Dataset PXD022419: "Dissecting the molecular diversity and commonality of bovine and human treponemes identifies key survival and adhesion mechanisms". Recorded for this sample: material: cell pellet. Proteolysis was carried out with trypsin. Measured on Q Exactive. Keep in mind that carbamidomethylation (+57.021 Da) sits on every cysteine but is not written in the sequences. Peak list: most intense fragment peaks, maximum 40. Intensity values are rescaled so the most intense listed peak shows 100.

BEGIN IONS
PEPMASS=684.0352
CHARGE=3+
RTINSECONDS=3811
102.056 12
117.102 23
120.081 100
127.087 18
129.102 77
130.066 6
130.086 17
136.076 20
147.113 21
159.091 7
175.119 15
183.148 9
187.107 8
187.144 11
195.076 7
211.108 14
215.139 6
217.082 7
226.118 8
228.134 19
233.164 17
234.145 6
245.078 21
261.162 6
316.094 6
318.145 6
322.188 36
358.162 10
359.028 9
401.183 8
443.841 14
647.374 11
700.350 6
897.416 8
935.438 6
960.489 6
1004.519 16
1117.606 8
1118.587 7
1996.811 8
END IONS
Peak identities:
102.056  imm. E
120.081  imm. F
129.102  y1-H2O
130.086  y1-NH3
147.113  y1
211.108  b2-NH3
228.134  b2
234.145  y2
318.145  internal-M[Oxidation]GI
358.162  internal-IDE
647.374  y6
1004.519  y9
1117.606  y10
Candidate: VQQM[Oxidation]GIIFIDEIDKVASK, 90%
Share of listed intensity explained: 51%
Bonds covered: 6 of 17
Observed mass: 2049.084 Da
Order not fixed by the main ion series: V1-Q2, Q3-F8, D10-I12, D13-A16